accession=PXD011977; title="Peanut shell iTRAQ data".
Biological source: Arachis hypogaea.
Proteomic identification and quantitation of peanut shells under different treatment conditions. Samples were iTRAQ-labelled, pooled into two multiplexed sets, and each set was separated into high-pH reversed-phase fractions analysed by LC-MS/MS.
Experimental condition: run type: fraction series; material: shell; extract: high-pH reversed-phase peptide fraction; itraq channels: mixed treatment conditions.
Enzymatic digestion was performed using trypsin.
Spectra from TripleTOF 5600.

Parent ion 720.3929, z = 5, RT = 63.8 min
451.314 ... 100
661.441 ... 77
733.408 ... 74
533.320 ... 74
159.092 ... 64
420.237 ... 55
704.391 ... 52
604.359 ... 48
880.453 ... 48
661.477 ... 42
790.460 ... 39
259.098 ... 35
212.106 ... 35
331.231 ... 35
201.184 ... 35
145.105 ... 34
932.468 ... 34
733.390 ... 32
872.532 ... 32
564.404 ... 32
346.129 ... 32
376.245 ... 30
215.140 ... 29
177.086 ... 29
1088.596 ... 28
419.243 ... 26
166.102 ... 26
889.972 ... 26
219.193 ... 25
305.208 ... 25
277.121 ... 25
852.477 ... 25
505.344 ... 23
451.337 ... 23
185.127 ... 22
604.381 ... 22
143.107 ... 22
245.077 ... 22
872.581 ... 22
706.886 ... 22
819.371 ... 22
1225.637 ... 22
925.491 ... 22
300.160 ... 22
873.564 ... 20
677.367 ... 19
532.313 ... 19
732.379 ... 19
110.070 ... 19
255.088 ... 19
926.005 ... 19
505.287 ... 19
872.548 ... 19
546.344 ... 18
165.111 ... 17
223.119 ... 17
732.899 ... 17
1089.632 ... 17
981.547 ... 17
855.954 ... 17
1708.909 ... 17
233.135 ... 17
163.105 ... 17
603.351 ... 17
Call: [iTRAQ8plex]-DLAEFTDEVAEIIK[iTRAQ8plex]EDLWPNPLK[iTRAQ8plex] [strong, 90%]
Calculated monoisotopic mass: 3596.9746 Da
Precursor mass error: -12.9 ppm
Matched intensity: 28%
Bond coverage: 8 of 22
Observed mass: 3596.928 Da
Annotation:
451.314 ... 100 y1
661.441 ... 77 n/a
733.408 ... 74 b4
533.320 ... 74 b2
159.092 ... 64 imm W
420.237 ... 55 b1
704.391 ... 52 n/a
604.359 ... 48 b3
880.453 ... 48 n/a
661.477 ... 42 n/a
790.460 ... 39 int IK[iTRAQ8plex]ED
259.098 ... 35 n/a
212.106 ... 35 n/a
331.231 ... 35 y3(2+)
201.184 ... 35 n/a
145.105 ... 34 n/a
932.468 ... 34 n/a
733.390 ... 32 n/a
872.532 ... 32 n/a
564.404 ... 32 y2
346.129 ... 32 n/a
376.245 ... 30 n/a
215.140 ... 29 n/a
177.086 ... 29 n/a
1088.596 ... 28 n/a
419.243 ... 26 n/a
166.102 ... 26 n/a
889.972 ... 26 n/a
219.193 ... 25 n/a
305.208 ... 25 n/a
277.121 ... 25 n/a
852.477 ... 25 n/a
505.344 ... 23 n/a
451.337 ... 23 n/a
185.127 ... 22 n/a
604.381 ... 22 n/a
143.107 ... 22 n/a
245.077 ... 22 n/a
872.581 ... 22 n/a
706.886 ... 22 n/a
819.371 ... 22 n/a
1225.637 ... 22 n/a
925.491 ... 22 n/a
300.160 ... 22 n/a
873.564 ... 20 n/a
677.367 ... 19 n/a
532.313 ... 19 n/a
732.379 ... 19 n/a
110.070 ... 19 n/a
255.088 ... 19 n/a
926.005 ... 19 n/a
505.287 ... 19 n/a
872.548 ... 19 y5
546.344 ... 18 n/a
165.111 ... 17 n/a
223.119 ... 17 n/a
732.899 ... 17 n/a
1089.632 ... 17 n/a
981.547 ... 17 n/a
855.954 ... 17 n/a
1708.909 ... 17 n/a
233.135 ... 17 n/a
163.105 ... 17 n/a
603.351 ... 17 n/a